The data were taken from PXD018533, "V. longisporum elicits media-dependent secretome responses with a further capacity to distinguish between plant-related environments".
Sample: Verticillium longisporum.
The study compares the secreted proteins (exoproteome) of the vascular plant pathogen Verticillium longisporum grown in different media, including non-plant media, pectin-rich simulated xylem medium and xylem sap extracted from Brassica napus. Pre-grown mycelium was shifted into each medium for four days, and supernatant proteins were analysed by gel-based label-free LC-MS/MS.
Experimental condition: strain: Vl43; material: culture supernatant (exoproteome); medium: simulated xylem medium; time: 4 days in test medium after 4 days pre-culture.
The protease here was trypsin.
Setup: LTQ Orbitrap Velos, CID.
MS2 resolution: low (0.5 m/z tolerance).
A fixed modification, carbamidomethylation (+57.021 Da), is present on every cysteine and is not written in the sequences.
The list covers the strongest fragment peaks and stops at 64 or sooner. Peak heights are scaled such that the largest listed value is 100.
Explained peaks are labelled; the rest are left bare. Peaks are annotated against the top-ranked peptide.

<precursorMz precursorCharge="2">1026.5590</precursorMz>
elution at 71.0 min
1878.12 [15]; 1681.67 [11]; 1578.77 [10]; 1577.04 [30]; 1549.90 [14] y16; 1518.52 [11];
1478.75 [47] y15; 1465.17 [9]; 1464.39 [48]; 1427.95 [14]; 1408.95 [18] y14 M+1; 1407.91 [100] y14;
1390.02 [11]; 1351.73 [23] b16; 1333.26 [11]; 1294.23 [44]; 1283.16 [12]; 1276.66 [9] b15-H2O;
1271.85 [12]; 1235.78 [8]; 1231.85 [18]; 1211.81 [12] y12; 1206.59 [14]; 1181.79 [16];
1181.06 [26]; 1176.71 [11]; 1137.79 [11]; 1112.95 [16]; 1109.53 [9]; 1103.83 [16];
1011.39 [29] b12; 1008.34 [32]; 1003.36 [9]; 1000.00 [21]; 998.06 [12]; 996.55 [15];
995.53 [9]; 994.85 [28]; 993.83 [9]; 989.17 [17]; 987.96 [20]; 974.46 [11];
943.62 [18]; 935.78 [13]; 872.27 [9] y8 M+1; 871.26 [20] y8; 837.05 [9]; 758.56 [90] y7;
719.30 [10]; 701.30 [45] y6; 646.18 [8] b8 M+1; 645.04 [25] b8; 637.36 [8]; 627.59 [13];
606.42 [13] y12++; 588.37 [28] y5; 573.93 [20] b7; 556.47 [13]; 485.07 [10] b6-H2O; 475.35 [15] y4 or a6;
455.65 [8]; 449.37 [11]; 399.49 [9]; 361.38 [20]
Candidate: [Formyl]-TGGTSAAAPVVAGIIGLLNDAR
How sure: 90%
Modifications: formylation on the N-terminus
Elemental formula: C88H150N26O30
Bond coverage: 9 of 21
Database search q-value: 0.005